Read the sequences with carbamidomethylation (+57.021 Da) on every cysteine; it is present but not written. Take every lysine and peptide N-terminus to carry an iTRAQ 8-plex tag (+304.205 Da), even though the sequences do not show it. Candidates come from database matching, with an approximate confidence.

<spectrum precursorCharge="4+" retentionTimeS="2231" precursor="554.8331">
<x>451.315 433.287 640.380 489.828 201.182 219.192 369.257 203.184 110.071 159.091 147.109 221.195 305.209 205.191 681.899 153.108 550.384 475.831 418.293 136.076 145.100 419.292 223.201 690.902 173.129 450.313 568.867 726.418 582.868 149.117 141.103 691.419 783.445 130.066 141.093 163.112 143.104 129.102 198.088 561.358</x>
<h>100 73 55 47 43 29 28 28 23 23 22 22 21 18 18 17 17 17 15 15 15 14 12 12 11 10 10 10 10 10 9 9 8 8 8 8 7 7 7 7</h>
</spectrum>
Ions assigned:
| m/z | ion |
|---|---|
| 451.315 | y1 |
| 550.384 | y2 |
| 369.257 | b1++ |
| 433.287 | b2++ |
| 489.828 | b3++ |
| 582.868 | b4++ |
| 640.380 | b5++ |
| 690.902 | b6++ |
| 726.418 | b7++ |
| 783.445 | b8++ |
| 681.899 | b6-H2O++ |
| 159.091 | W immonium |
| 305.209 | tag ion |
Peptide: KQLWDTANTVK
Confidence: 99%
Lower-ranked matches: nothing close
Modifications: only the fixed ones
Theoretical neutral mass: 2215.3093 Da
Mass error: -2.7 ppm
Explained intensity: 51%
Backbone bonds with an ion: 10 of 10
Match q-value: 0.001

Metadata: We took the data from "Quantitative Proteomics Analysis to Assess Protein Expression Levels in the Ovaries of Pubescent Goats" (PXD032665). Biological source: Capra hircus. Experimental condition: strain: Anhui white goat; material: ovary; itraq mix: prepubertal and pubertal ovaries. Proteins were proteolysed with trypsin. The spectra were recorded on Q Exactive HF.